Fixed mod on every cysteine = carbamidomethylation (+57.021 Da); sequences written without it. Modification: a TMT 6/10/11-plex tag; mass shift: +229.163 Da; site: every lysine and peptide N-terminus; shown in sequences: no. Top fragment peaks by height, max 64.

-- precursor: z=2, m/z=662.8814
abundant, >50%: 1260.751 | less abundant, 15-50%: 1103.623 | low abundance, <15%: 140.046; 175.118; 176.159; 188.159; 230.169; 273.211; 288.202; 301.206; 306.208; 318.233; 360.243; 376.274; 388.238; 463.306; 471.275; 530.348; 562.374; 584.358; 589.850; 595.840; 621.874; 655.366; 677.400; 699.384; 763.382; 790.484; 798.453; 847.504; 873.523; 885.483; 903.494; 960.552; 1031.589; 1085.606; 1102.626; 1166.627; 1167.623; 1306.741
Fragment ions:
ion	m/z
y1 +K	376.274
y2 +S	463.306
y3 +V	562.374
y4 +D	677.400
y5 +L	790.484
b1 +A	301.206
b2 +S	388.238
b5 +M[+15.9949]LD	763.382
y6-CH4SO	873.523
y7-CH4SO	960.552
b3-CH4SO	471.275
b4-CH4SO	584.358
b5-CH4SO	699.384
b6-CH4SO	798.453
b7-CH4SO	885.483
a1	273.211
a2	360.243
whole tag	230.169
Best match: ASM[+15.9949]LDVSK (0.99)
Intensity explained: 32% | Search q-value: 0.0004 | Order taken from the database: none

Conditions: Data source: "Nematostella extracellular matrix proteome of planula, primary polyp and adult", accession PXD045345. The sample derives from Nematostella vectensis. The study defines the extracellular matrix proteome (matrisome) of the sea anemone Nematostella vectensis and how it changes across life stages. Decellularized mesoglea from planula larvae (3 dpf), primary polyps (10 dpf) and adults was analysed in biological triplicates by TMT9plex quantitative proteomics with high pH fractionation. Sample conditions: material: decellularized mesoglea (extracellular matrix). Protease for the digest: trypsin. Instrument for these spectra: Q Exactive.